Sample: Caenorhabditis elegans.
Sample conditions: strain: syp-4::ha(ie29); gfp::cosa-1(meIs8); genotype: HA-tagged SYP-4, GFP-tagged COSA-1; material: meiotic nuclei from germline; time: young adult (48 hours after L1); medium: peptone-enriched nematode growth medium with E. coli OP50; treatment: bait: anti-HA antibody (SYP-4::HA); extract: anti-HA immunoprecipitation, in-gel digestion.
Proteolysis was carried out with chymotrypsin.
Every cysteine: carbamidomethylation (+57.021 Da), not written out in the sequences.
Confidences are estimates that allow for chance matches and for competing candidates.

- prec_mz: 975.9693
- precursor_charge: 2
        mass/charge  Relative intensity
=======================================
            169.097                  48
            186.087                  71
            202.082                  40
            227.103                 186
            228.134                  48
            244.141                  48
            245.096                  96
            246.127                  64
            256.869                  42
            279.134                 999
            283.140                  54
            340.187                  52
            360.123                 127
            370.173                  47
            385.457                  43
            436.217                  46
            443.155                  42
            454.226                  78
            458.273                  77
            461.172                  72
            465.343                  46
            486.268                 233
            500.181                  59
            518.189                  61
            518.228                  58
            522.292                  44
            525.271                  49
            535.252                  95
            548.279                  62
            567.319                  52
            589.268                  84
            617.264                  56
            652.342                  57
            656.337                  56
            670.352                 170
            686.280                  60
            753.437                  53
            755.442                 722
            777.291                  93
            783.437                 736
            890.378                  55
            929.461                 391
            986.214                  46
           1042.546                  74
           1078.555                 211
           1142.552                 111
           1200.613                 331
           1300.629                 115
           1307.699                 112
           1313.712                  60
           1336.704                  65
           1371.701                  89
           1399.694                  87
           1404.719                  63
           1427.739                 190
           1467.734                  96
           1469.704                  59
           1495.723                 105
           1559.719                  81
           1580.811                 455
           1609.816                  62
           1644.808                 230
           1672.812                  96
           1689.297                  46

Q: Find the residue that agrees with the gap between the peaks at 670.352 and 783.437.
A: The residue mass of leucine or isoleucine (L/I) is 113.084, which matches the gap of 113.085.

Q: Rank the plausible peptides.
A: SRLEPSIPM[Oxidation]DTGVCIPY (99%)

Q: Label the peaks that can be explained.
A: 279.134 y2, 244.141 b2, 486.268 b4, 670.352 b6, 783.437 b7, 1142.552 b10, 1300.629 b12, 1399.694 b13, 1559.719 b14, 1672.812 b15, 652.342 b6-H2O, 1078.555 b10-CH4SO, 1495.723 b14-CH4SO, 458.273 a4, 755.442 a7, 1371.701 a13, 1644.808 a15, 340.187 internal LEP, 360.123 internal PM[Oxidation]D, 461.172 internal PM[Oxidation]DT, 518.189 internal PM[Oxidation]DTG, 617.264 internal PM[Oxidation]DTGV

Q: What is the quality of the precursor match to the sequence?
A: The error is +0.7 ppm relative to the theoretical m/z of 975.9686.

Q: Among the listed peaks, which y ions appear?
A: y2.

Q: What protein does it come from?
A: Mitochondrial potassium channel ATP-binding subunit (haf-6, Q9BL17), residues 402 to 418.